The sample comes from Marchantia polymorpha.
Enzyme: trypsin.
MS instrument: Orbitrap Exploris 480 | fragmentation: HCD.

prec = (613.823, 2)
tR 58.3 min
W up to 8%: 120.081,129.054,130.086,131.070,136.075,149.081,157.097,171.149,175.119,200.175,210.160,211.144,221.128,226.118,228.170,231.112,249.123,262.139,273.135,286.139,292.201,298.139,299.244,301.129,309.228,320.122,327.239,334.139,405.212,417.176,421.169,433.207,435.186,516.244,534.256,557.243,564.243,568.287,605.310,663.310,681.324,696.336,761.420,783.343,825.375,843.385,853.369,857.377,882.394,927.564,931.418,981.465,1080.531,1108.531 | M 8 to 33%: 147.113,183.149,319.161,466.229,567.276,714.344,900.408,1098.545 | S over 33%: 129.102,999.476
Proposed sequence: KVVGEFTFGDK, probability 0.99
Calculated mass: 1225.6343 Da
Intensity explained: 82%
Bond coverage: 10 of 10
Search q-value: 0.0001
Order taken from the database: none
Assigned peaks:
ion	m/z
y1	147.113
y2	262.139
y3	319.161
y4	466.229
y5	567.276
y6	714.344
y7	843.385
y8	900.408
y9	999.476
y10	1098.545
b2	228.170
b3	327.239
b7	761.420
b10	1080.531
y1-H2O	129.102
y1-NH3	130.086
y6-H2O	696.336
y7-H2O	825.375
y8-H2O	882.394
y9-H2O	981.465
b2-H2O	210.160
b2-NH3	211.144
b3-H2O	309.228
a2	200.175
a3	299.244
prec-NH3(2+)	605.310
internal VG	157.097
internal FT-CO	221.128
internal FT-H2O	231.112
internal FT	249.123
internal VGE	286.139
internal FGD	320.122
internal GEF	334.139
internal TFGD	421.169
internal VGEF	433.207
internal GEFT	435.186
immonium F	120.081